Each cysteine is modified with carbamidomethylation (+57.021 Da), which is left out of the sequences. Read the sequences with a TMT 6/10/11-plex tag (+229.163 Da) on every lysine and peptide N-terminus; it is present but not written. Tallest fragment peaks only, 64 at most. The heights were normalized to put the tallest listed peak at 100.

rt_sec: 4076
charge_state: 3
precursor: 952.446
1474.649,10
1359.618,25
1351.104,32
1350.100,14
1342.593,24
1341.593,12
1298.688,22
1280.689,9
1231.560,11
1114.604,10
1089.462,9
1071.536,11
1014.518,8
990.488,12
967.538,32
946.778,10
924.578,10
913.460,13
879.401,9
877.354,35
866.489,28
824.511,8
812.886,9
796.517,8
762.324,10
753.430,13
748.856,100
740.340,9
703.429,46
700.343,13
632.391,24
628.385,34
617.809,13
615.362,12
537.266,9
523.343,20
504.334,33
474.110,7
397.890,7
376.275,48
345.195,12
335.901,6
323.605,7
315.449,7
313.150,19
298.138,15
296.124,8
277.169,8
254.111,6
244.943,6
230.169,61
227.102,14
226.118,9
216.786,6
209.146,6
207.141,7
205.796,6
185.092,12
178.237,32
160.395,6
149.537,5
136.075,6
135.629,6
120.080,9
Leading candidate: DQECDKFN[Deamidated]QCGTCTEFK
Reliability: very high, 99%
Monoisotopic mass: 2854.3181 Da
Explained intensity: 42%
Backbone bonds with an ion: 13 of 16
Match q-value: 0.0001
Precursor neutral mass: 2854.316 Da
Order taken from the database: Q2-C4, T14-E15
Assigned peaks: y1 = 376.275 | y2 = 523.343 | y4 = 753.430 | y5 = 913.460 | y6 = 1014.518 | y7 = 1071.536 | y8 = 1231.560 | y9 = 1359.618 | y10 = 1474.649 | b1 = 345.195 | b4 = 762.324 | b5 = 877.354 | b6++ = 617.809 | b8++ = 748.856 | b9++ = 812.886 | y9-NH3 = 1342.593 | b8-NH3++ = 740.340 | imm F = 120.080 | cleaved tag = 230.169

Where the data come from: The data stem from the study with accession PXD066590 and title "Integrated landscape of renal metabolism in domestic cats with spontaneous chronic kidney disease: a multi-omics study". The sample material stems from Felis catus. Sample details: material: kidney cortex. Cleavage enzyme: trypsin. Run on Orbitrap Fusion Lumos.